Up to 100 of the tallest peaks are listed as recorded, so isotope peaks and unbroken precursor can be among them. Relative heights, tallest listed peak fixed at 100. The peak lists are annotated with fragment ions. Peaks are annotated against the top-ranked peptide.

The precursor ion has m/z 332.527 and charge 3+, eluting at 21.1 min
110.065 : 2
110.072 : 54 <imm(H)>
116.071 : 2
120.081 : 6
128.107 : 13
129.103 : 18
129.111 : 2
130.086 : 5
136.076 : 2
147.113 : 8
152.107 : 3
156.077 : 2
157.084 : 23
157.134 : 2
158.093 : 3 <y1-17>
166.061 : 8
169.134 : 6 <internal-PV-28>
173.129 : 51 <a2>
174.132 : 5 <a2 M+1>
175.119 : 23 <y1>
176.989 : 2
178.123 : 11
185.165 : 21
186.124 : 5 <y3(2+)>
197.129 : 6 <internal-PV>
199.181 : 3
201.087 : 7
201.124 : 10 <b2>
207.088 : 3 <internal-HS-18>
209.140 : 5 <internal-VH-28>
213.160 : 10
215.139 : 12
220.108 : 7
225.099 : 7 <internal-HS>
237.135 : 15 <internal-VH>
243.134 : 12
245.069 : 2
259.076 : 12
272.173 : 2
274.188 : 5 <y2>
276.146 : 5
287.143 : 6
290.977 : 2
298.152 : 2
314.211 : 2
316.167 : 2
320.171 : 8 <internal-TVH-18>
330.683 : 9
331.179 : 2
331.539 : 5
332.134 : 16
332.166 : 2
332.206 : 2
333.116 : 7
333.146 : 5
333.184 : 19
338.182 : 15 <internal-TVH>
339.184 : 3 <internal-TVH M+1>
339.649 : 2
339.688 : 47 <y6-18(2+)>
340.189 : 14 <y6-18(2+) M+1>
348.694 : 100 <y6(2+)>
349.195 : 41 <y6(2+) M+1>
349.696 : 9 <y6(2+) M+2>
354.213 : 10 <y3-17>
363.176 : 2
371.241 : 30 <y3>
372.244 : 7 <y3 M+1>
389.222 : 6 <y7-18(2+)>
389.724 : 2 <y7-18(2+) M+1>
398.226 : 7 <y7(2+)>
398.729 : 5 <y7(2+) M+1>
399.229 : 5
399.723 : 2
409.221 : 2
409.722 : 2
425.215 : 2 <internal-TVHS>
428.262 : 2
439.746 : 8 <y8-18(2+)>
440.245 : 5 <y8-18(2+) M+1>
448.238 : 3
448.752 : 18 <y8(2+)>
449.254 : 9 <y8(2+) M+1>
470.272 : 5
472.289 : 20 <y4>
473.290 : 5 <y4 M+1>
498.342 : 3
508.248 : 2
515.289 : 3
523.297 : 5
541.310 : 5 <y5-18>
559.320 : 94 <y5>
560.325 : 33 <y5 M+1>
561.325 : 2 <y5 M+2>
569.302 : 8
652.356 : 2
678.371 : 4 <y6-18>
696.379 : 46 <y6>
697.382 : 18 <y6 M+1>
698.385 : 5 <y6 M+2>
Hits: {"VTVHSTPVR": "99%"}
PTMs: none; Chemical formula: C43H74N14O13; Calculated mass: 994.5560 Da; Explained intensity: 70%; Cleavages seen: 8 of 8; Organism: Homo sapiens; Stretches of unproven order: none

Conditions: Organism of origin: Homo sapiens. Digestion was done with trypsin. Peptides were fragmented with HCD.